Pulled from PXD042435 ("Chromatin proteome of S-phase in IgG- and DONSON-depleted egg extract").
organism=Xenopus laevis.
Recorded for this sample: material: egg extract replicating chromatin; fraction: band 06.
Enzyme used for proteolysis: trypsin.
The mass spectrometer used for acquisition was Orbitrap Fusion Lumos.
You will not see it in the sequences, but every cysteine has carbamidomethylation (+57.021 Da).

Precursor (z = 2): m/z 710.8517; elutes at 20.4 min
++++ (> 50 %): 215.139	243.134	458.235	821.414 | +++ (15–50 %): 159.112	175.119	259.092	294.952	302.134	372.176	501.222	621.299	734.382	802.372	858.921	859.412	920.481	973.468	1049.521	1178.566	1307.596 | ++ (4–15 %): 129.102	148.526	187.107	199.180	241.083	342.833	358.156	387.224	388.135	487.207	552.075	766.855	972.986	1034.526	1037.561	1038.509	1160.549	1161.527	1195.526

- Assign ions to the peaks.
  - 175.119: y1+ +R
- 458.235: y4+ +GPE
- 621.299: y5+ +Y
- 734.382: y6+ +L
- 821.414: y7+ +S
- 920.481: y8+ +V
- 1049.521: y9+ +E
- 1178.566: y10+ +E
- 243.134: b2+ +IE
- 372.176: b3+ +E
- 501.222: b4+ +E
- 1160.549: y10-H2O+
- 215.139: a2+
- 159.112: int(VS-CO)
- 187.107: int(VS)
- 241.083: int(EE-H2O)
- 259.092: int(EE)
- 388.135: int(EEE)

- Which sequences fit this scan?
  - IEEEVSLYGPER: 99%